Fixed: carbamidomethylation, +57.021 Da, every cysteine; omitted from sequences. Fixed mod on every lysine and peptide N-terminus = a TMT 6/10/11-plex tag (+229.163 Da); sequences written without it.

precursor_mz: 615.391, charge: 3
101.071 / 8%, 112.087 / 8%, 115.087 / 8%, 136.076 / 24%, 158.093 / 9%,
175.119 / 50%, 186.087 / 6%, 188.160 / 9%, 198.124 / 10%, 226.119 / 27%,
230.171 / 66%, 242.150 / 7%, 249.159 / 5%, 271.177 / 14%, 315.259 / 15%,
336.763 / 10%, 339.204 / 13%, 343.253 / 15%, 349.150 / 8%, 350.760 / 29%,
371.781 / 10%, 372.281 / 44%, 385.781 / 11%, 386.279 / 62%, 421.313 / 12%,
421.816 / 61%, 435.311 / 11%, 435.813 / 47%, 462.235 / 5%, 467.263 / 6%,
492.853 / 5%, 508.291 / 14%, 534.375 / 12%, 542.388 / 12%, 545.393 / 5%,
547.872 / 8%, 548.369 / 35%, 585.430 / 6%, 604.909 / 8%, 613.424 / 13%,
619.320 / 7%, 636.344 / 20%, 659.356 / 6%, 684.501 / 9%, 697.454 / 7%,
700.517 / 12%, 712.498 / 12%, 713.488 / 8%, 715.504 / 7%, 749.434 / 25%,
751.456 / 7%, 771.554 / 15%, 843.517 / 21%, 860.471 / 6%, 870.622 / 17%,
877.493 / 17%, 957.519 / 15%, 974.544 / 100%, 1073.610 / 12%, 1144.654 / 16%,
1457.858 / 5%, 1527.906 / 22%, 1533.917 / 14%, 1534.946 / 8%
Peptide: IKAVPQLQGYLR
Estimated probability: 0.99
Molecular formula: C80[13C]8H148N20[15N]2O20
Calculated mass: 1843.1449 Da
Bond coverage: 10 of 11
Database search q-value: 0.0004
Source protein: Large ribosomal subunit protein eL6 (Rpl6, P47911)
Protein positions: 269-280
Precursor neutral mass: 1843.151 Da
Residues the ladder does not order: Y10-L11
Fragment assignments: {"y1+": 175.119, "y4+": 508.291, "y5+": 636.344, "y6+": 749.434, "y7+": 877.493, "y8+": 974.544, "y9+": 1073.610, "y10+": 1144.654, "y11++": 751.456, "b1+": 343.253, "b2+": 700.517, "b2++": 350.760, "b3+": 771.554, "b3++": 386.279, "b4+": 870.622, "b4++": 435.813, "b6++": 548.369, "b7++": 604.909, "b9++": 697.454, "y1-NH3+": 158.093, "y2-NH3+": 271.177, "y5-NH3+": 619.320, "y7-NH3+": 860.471, "y8-NH3+": 957.519, "a1+": 315.259, "internal-QG": 186.087, "internal-PQ-CO": 198.124, "internal-PQ": 226.119, "internal-QL": 242.150, "internal-PQL": 339.204, "internal-QGY": 349.150, "internal-LQGY": 462.235, "internal-PQLQ": 467.263, "Q immonium": 101.071, "R-NH3 immonium": 112.087, "Y immonium": 136.076, "whole tag": 230.171}

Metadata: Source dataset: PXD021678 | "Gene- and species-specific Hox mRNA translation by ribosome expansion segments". Source species: Mus musculus. The study asks how a stem-loop in the 5' UTR of mouse Hoxa9 mRNA recruits ribosomes through rRNA expansion segment ES9S. RNA-protein complexes were pulled down with 4xS1m-aptamer fusion RNAs (Hoxa9 elements P3 and P4 in C3H/10T1/2 cell lysate; Hoxa9 IRES180 and an unrelated viral IRES in E11.5 embryo lysate) against an aptamer-only control, and quantified by TMT 6plex. Experimental condition: strain: C3H/10T1/2; material: cell lysate; extract: 4xS1m aptamer RNA pulldown, RNase A eluate. The protein sample was treated with trypsin for digestion. Fragmentation by HCD; spectra measured on LTQ Orbitrap Elite.